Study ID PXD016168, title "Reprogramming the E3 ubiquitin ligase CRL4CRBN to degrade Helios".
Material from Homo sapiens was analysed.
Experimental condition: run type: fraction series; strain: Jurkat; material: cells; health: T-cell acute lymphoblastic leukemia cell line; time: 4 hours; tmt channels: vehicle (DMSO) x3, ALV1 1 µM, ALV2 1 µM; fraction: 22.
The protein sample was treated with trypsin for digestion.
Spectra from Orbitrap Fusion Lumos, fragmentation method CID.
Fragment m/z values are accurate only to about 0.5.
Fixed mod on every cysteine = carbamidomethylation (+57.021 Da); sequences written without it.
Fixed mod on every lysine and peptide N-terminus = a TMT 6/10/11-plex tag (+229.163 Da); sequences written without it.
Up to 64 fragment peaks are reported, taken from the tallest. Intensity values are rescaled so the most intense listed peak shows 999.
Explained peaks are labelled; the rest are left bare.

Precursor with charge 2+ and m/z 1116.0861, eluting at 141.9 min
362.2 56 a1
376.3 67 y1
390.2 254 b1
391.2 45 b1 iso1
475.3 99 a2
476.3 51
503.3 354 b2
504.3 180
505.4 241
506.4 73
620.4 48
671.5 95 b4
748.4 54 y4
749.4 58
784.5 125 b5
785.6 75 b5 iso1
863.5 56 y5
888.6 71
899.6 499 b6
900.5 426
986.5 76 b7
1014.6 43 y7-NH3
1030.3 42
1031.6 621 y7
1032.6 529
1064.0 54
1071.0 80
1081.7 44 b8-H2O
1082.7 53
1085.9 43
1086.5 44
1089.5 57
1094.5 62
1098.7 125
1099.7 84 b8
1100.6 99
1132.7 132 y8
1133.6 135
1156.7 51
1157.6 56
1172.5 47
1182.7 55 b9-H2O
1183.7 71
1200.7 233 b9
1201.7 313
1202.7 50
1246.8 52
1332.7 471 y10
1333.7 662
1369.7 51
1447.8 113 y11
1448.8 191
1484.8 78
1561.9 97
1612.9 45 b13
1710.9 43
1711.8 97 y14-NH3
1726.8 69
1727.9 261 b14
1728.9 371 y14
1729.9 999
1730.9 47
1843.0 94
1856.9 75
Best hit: CIPALDSLTPAN(deam)EDQK (0.55); CIPALDSLTPANEDQ(deam)K (0.40)
Positional isomers that this scan does not fully resolve.
Observed mass: 2230.158 Da